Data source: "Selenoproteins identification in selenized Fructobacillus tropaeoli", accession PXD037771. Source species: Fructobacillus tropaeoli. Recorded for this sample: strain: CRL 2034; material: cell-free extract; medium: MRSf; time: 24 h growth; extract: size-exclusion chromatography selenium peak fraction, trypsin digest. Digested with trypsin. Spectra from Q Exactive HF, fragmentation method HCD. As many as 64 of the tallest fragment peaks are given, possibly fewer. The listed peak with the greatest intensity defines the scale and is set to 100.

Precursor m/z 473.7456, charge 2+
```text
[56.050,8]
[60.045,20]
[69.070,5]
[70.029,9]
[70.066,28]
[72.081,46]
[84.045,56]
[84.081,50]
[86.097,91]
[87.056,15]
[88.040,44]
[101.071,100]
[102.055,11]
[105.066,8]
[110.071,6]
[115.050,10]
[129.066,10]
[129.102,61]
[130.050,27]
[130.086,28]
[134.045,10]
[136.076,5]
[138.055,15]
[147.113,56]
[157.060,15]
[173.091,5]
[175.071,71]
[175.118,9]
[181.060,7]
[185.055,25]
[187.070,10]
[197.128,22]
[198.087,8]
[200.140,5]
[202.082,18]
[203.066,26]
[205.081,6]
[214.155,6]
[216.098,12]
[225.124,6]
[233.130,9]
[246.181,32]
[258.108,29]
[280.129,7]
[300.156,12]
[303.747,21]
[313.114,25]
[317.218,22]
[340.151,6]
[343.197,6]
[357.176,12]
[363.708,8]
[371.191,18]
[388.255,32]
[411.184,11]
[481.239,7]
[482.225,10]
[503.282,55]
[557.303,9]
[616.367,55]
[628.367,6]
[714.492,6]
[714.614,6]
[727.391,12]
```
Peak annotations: y1 +K 147.113 | y2 +V 246.181 | y3 +A 317.218 | y4 +A 388.255 | y5 +D 503.282 | y6 +I 616.367 | b2 +NS 202.082 | y1-H2O 129.102 | y1-NH3 130.086 | y7-H2O 727.391 | b2-NH3 185.055 | b3-H2O 313.114 | a1 87.056 | int(DAA) 258.108 | int(IDA) 300.156 | int(DAAV) 357.176 | int(IDAA) 371.191 | imm. S 60.045 | imm. V 72.081 | imm. E-H2O 84.045 | imm. K-NH3 84.081 | imm. L/I 86.097 | imm. D 88.040 | imm. E 102.055
Likeliest peptide: NSEIDAAVK
How sure: 0.99
PTMs: none
Elemental formula: C39H67N11O16
Monoisotopic mass: 945.4767 Da
Mass error: -0.1 ppm
Intensity explained: 59%
Protein match: Exopolysaccharide export protein/domain GumC/Wzc1 (GumC) (R53137_KAKDMLNK_00104, A0ABN9YNG7)
Cleavage: one end was not made by the enzyme
Stretches of unproven order: N1-S2